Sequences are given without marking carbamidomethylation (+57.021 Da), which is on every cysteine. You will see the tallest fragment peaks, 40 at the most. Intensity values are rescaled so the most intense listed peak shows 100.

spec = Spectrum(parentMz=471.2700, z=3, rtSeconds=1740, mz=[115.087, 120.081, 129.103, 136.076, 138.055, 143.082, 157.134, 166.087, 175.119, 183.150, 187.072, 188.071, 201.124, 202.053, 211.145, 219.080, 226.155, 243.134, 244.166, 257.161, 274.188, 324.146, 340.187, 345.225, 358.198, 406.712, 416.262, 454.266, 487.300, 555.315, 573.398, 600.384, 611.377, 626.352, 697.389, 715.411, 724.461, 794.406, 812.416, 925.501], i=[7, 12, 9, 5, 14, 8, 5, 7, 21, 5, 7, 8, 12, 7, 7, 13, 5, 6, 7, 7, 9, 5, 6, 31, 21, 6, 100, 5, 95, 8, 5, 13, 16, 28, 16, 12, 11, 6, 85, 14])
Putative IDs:
1) KPDLTAADLAAAVR (confidence 99%)
PTMs: none
Chemical formula: C61H106N18O20
Error: +3.6 ppm
Explained intensity: 73%
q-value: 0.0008
Observed mass: 1410.788 Da
Stretches of unproven order: K1-P2, D3-L4
Ions assigned:
- AA-CO internal, 115.087
- AA internal, 143.082
- y(1), 175.119
- AD internal, 187.072
- b(2), 226.155
- y(2)-NH3, 257.161
- y(2), 274.188
- y(3), 345.225
- b(8)²⁺, 406.712
- y(4), 416.262
- b(4), 454.266
- y(5), 487.300
- b(5), 555.315
- y(6), 600.384
- b(6), 626.352
- b(7), 697.389
- y(7), 715.411
- b(8)-H2O, 794.406
- b(8), 812.416
- b(9), 925.501

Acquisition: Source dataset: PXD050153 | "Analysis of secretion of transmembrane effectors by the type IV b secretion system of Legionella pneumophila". The biological source of the sample is Legionella pneumophila. The study asks how transmembrane-domain effectors of Legionella pneumophila are secreted by the type IVb (Dot/Icm) secretion system. Bacterial crude membranes were separated on a sucrose density gradient into 12 fractions, and fractions were analysed by in-gel digestion and LC-MS/MS to profile effector localisation. Some inner membrane samples were urea-extracted before analysis. The protein sample was treated with trypsin for digestion. Tandem mass spectra were obtained on Q Exactive by means of HCD fragmentation.